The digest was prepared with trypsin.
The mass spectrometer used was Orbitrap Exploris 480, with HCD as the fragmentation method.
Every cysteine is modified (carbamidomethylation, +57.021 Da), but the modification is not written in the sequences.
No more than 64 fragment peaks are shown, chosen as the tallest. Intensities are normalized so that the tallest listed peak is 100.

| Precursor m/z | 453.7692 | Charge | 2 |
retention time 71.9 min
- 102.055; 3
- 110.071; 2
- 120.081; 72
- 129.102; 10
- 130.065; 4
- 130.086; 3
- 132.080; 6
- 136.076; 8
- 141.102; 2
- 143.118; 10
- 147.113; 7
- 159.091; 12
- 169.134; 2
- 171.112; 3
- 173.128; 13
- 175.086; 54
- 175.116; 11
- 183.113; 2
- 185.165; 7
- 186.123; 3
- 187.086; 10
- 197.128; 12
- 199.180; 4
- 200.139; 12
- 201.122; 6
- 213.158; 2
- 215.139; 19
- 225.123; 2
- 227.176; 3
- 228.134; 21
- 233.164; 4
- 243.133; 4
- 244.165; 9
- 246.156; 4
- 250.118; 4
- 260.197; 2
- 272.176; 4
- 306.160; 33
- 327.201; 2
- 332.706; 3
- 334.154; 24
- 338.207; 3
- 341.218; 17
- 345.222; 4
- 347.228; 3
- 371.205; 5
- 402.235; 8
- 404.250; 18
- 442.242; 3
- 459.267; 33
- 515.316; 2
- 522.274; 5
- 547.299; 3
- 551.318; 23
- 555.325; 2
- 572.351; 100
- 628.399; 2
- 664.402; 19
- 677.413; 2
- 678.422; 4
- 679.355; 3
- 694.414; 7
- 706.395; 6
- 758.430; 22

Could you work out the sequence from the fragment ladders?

The precursor has m/z 453.7692 and charge 2+, which gives a neutral mass of 905.524 Da.

Series: y; read from: C-terminus; start: water plus a proton (19.018):
y1 147.113: +128.095 = K
y2 260.197: +113.084 = L/I
y3 347.228: +87.031 = S
y4 404.250: +57.022 = G
y5 551.318: +147.068 = F
y6 664.402: +113.084 = L/I
Interval from the last y ion to the full peptide (MH+): 242.13 = perhaps E + L/I, or K + N (order unknown)

So far the sequence reads <242.13>LFGSLK, with masses in place of the unread parts. Each L may be isoleucine.

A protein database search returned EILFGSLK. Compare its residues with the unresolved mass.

EI weighs 242.127, for the gap of 242.13.
Total: 905.522 Da calculated, 905.524 Da from the precursor.

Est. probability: 99%
Fragment annotation:
- y1, 147.113
- y2, 260.197
- y3, 347.228
- y4, 404.250
- y5, 551.318
- y6, 664.402
- y6++, 332.706
- b2, 243.133
- y1-H2O, 129.102
- y1-NH3, 130.086
- b2-H2O, 225.123
- b3-H2O, 338.207
- a1, 102.055
- a2, 215.139
- imm F, 120.081